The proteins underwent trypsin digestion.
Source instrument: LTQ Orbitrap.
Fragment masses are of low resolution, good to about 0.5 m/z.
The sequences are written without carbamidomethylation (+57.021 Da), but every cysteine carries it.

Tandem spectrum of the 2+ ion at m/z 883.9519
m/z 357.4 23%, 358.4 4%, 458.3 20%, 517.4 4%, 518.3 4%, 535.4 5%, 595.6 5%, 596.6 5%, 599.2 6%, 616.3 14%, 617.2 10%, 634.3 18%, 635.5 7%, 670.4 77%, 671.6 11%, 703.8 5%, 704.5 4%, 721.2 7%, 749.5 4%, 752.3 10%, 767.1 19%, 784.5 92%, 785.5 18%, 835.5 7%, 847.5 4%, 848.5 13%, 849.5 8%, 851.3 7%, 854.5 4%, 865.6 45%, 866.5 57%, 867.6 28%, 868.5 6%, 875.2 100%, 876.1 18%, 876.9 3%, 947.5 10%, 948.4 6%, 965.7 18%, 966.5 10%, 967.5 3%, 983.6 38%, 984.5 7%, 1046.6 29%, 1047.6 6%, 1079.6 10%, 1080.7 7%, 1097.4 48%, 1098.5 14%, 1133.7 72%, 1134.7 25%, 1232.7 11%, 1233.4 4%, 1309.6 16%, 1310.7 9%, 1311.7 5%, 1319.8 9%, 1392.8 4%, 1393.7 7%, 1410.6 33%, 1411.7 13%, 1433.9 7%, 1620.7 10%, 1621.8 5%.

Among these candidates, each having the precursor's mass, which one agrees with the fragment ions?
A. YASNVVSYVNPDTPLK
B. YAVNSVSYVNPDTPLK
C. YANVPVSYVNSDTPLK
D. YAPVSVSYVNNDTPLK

Candidate B. A count of matched b and y ions gives 17 for A, 19 for B, 8 for C and 12 for D.

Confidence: confident
Interpreted peaks: y3 357.4, y3 13C 358.4, y4 458.3, b5 535.4, b6-H2O 616.3, b6 634.3, b6 13C 635.5, y6 670.4, b7-NH3 704.5, y14++ 767.1, y7 784.5, y7 13C 785.5, y8-NH3 or b8-H2O 866.5, prec-H2O++ 875.2, b9-H2O 965.7, b9 983.6, b9 13C 984.5, y9 1046.6, y9 13C 1047.6, b10-H2O 1079.6, b10-H2O 13C 1080.7, b10 1097.4, b10 13C 1098.5, y10 1133.7, y10 13C 1134.7, y11 1232.7, b12 1309.6, b12 13C 1310.7, y12 1319.8, b13-H2O 1392.8, b13-NH3 1393.7, b13 1410.6, b13 13C 1411.7, b15 1620.7, b15 13C 1621.8